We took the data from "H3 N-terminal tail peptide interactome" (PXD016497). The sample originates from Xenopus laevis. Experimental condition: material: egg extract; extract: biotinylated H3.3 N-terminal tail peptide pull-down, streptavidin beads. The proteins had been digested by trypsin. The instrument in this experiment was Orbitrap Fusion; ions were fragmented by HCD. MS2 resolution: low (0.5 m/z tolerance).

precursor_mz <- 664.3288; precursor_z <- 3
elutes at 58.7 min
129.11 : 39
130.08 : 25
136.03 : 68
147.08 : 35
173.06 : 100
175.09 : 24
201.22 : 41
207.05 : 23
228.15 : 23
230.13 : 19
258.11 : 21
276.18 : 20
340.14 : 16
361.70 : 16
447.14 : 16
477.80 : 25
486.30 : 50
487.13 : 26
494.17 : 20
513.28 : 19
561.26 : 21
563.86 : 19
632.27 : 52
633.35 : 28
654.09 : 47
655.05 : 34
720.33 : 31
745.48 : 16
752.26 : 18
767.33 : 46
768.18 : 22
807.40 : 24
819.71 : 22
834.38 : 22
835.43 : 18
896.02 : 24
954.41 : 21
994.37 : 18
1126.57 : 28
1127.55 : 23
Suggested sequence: EMHQQLLNYNSFPLEK
Match confidence: 0.99
Formula: C89H135N23O27S | Theoretical neutral mass: 1989.9618 Da | Precursor error: +1.4 ppm | Explained intensity: 34% | Order taken from the database: E1-L6, L7-N8, P13-L14
Peaks accounted for: 129.11 y(1)-H2O, 136.03 Y immonium, 147.08 y(1), 258.11 y(2)-H2O, 276.18 y(2), 486.30 y(4), 633.35 y(5), 720.33 y(6), 767.33 b(6), 768.18 b(6) isotope, 834.38 y(7), 994.37 b(8)